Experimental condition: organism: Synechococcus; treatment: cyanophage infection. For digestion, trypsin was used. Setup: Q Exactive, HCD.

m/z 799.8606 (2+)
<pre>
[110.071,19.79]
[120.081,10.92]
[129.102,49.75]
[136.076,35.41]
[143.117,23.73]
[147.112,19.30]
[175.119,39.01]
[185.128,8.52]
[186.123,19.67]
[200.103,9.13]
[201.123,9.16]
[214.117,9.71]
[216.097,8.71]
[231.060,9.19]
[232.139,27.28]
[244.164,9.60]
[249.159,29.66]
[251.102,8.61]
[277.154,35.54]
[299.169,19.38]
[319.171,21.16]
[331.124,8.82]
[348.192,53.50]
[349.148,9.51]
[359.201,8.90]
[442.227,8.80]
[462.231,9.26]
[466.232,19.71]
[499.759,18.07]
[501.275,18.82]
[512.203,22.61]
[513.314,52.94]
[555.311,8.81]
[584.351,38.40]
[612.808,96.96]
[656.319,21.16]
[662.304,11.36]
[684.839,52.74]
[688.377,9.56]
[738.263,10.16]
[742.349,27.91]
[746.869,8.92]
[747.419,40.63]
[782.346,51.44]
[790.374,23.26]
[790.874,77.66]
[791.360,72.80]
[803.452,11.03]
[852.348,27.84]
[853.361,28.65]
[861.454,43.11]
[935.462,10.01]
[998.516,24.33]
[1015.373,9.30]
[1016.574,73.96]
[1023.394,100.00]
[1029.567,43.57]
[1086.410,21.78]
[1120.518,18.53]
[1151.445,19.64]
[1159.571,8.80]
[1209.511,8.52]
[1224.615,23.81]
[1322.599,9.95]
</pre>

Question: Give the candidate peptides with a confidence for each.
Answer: DDGSPEHNYAPAIGR (99%)

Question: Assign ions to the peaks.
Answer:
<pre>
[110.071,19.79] Imm-H
[120.081,10.92] none
[129.102,49.75] none
[136.076,35.41] Imm-Y
[143.117,23.73] none
[147.112,19.30] none
[175.119,39.01] y1
[185.128,8.52] AI internal
[186.123,19.67] none
[200.103,9.13] none
[201.123,9.16] none
[214.117,9.71] none
[216.097,8.71] none
[231.060,9.19] b2
[232.139,27.28] y2
[244.164,9.60] none
[249.159,29.66] none
[251.102,8.61] none
[277.154,35.54] none
[299.169,19.38] none
[319.171,21.16] none
[331.124,8.82] none
[348.192,53.50] none
[349.148,9.51] NYA internal
[359.201,8.90] none
[442.227,8.80] none
[462.231,9.26] none
[466.232,19.71] none
[499.759,18.07] y9²⁺
[501.275,18.82] none
[512.203,22.61] none
[513.314,52.94] y5
[555.311,8.81] none
[584.351,38.40] y6
[612.808,96.96] y11²⁺
[656.319,21.16] y12²⁺
[662.304,11.36] none
[684.839,52.74] y13²⁺
[688.377,9.56] none
[738.263,10.16] b7
[742.349,27.91] y14²⁺
[746.869,8.92] none
[747.419,40.63] y7
[782.346,51.44] none
[790.374,23.26] none
[790.874,77.66] none
[791.360,72.80] precursor-NH3²⁺
[803.452,11.03] none
[852.348,27.84] none
[853.361,28.65] none
[861.454,43.11] y8
[935.462,10.01] none
[998.516,24.33] y9
[1015.373,9.30] b9
[1016.574,73.96] none
[1023.394,100.00] none
[1029.567,43.57] none
[1086.410,21.78] b10
[1120.518,18.53] none
[1151.445,19.64] none
[1159.571,8.80] none
[1209.511,8.52] none
[1224.615,23.81] y11
[1322.599,9.95] none
</pre>

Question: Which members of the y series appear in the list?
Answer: y1, y2, y5, y6, y7, y8, y9, y11, y12, y13 and y14.

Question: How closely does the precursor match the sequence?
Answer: Against the calculated m/z of 799.8633, the error is -3.4 ppm.